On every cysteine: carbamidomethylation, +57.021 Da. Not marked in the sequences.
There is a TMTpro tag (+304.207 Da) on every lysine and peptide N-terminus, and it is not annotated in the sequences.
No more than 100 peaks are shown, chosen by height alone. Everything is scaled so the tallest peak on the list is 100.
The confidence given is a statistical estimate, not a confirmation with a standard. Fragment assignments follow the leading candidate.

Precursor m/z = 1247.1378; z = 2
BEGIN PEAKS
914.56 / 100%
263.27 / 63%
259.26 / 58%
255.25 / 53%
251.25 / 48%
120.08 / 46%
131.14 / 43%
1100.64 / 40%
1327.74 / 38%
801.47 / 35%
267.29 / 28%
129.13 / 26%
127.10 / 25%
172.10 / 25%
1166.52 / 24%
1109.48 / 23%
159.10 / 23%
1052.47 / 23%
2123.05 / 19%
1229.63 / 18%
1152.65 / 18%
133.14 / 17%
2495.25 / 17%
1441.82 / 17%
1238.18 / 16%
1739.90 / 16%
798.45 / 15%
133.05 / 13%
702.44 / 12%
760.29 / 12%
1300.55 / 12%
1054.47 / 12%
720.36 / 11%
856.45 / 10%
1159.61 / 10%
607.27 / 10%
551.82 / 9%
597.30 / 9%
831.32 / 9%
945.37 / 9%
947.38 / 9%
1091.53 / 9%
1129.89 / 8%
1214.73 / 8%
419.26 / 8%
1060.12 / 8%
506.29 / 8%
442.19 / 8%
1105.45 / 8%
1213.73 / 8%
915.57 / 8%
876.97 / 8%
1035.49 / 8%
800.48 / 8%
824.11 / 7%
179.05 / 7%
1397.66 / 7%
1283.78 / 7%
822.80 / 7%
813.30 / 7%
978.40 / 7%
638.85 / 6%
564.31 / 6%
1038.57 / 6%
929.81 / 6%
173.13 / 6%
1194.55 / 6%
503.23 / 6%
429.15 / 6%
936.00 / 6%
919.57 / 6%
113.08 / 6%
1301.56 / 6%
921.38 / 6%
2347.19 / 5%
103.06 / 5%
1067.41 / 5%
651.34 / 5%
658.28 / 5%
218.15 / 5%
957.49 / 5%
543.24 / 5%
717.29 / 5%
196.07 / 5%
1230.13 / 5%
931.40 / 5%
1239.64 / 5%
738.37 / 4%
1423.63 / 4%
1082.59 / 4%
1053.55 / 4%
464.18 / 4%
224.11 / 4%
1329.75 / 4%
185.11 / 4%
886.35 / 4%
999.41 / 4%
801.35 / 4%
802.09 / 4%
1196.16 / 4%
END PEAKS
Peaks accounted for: [(564.31, "y5"), (651.34, "y6"), (738.37, "y7"), (1052.47, "y10"), (1109.48, "y11"), (1166.52, "y12"), (419.26, "b1"), (506.29, "b2"), (801.47, "b5"), (914.56, "b6"), (1100.64, "b7"), (1213.73, "b8"), (1441.82, "b11"), (720.36, "y7-H2O"), (120.08, "Imm-F"), (129.13, "tag reporter"), (131.14, "tag reporter"), (133.14, "tag reporter"), (915.57, "b6+i"), (1214.73, "b8+i")]
Top candidate: NSPVVLWLNGGPGCSSLDGFL - almost certain, 99%
Calculated mass: 2492.2694 Da
Precursor error: -3.4 ppm
Explained intensity: 34%
Cleavages seen: 12 of 20
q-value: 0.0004
Precursor neutral mass: 2492.261 Da
Specificity: one end was not made by the enzyme
Order not shown by the fragments: P3-V5, P12-C14, L17-L21

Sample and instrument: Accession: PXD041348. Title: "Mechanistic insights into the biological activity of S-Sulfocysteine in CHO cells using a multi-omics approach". The sample under study is from Cricetulus griseus. Recorded for this sample: run type: fraction series; strain: CHO-K1 GS; material: cells; extract: tryptic peptides, high pH reversed-phase fraction; fraction: fraction 4. Protein digestion was performed with trypsin. MS instrument: timsTOF Pro.